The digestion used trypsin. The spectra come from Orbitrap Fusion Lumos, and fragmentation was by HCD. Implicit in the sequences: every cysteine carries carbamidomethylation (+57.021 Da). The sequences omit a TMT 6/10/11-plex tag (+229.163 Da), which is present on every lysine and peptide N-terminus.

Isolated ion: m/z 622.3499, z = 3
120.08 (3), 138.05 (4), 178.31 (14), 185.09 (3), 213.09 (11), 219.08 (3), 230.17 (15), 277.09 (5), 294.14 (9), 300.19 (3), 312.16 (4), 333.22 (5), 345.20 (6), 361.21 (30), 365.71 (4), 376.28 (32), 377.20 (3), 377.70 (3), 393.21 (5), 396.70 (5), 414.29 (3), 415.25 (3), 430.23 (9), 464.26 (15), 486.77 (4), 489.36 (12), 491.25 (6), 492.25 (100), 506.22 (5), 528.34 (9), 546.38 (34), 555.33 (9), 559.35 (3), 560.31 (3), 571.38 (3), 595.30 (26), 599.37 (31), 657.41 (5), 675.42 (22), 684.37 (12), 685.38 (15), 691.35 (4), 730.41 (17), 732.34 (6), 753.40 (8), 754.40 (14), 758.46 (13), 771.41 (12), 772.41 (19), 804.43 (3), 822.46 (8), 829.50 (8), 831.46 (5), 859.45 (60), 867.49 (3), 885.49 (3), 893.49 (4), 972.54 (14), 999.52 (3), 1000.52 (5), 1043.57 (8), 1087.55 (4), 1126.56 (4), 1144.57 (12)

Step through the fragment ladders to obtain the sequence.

Precursor neutral mass is 1864.028 Da (m/z 622.3499, charge state 3+).

y fragments, read from the C-terminus, starting with one water and one proton (19.018):
y1 376.28: +357.26 = K(+229.16)
y2 489.36: +113.08 = L/I
y3 546.38: +57.02 = G
y4 675.42: +129.04 = E
y5 822.46: +147.04 = M(+15.99)
y6 893.49: +71.03 = A
What is left from the last y ion to MH+: 971.55 = a stretch of undetermined residues

b ladder as read from the N-terminus, with a proton (1.007) as the base:
b2 414.29: +413.28 = possibly A + L/I, after taking off the terminal +229.16 (order not shown)
b3 528.34: +114.05 = N
b4 599.37: +71.03 = A
b5 730.41: +131.04 = M
b6 859.45: +129.04 = E
b7 972.54: +113.09 = L/I
b8 1043.57: +71.03 = A

These singly charged ions give only part of the sequence: {413.28}NAMELAM(+15.99)EGLK. L = Leu or Ile.

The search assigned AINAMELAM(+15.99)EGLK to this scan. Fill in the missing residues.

Gap 413.28 -> (+229.16)-AI (413.284)
Whole peptide: calculated 1864.020 Da, measured 1864.028.

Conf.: very high
Labelled peaks: 859.45 b6, 546.38 y3, 376.28 y1, 599.37 b4, 675.42 y4, 730.41 b5, 230.17 intact tag, 972.54 b7, 758.46 y5-CH4SO, 489.36 y2, 528.34 b3, 1043.57 b8, 829.50 y6-CH4SO, 822.46 y5, 831.46 a6, 657.41 y4-H2O, 893.49 y6, 414.29 b2, 571.38 a4